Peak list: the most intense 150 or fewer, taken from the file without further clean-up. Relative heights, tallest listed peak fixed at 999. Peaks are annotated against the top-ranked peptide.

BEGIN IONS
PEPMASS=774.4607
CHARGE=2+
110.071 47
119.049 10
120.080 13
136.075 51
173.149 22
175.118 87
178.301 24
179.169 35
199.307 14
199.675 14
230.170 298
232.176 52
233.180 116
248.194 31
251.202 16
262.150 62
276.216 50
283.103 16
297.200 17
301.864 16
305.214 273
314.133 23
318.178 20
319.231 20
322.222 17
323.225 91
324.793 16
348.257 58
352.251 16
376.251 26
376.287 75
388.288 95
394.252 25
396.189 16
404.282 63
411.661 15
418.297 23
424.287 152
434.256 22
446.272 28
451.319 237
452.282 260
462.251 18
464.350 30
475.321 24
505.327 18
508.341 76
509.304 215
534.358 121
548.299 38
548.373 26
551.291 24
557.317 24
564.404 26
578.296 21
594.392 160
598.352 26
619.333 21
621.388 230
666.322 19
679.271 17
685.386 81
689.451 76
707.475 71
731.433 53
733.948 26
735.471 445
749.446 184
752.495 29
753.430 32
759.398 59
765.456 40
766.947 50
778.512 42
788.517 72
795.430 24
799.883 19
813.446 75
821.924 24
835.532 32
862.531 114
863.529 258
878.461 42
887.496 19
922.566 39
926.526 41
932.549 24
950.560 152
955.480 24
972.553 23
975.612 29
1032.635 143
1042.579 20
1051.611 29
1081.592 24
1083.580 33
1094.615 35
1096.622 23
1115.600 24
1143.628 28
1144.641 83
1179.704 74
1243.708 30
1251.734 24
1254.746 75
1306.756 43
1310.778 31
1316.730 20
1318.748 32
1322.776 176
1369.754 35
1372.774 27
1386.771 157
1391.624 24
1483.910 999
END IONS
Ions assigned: y1 +K[+304.2071] at 451.319; y2 +M[+15.9949] at 598.352; y3 +S at 685.386; y4 +Q at 813.446; y5 +I at 926.526; b1 +[+304.2071]-F at 452.282; b2 +G at 509.304; b4 +LI at 735.471; b5 +Q at 863.529; b6 +S at 950.560; y2-CH4SO at 534.358; y3-CH4SO at 621.388; y4-CH4SO at 749.446; y4-H2O at 795.430; y5-CH4SO at 862.531; y6-CH4SO at 975.612; y7-CH4SO at 1032.635; b6-H2O at 932.549; a1 at 424.287; a3 at 594.392; a4 at 707.475; a5 at 835.532; a6 at 922.566; parent-H2O++ at 765.456; immonium F at 120.080; whole tag at 305.214
Match: [+304.2071]-FGLIQSM[+15.9949]K[+304.2071] (99%)
PTMs: a TMTpro tag on the N-terminus, oxidation on M7 and a TMTpro tag on K8
Chemical formula: C58[13C]14H120N12[15N]4O18S
Theoretical neutral mass: 1546.9038 Da
Error: +1.9 ppm
Precursor neutral mass: 1546.907 Da
Residues the ladder does not order: none

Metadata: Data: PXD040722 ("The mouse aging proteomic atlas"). Biological source: Mus musculus. Experimental condition: strain: C57BL/6J; genotype: wild type; mixed in run: ages 6, 15, 24 and 30 months. Proteins were proteolysed with trypsin. The mass spectrometer was Orbitrap Fusion Lumos.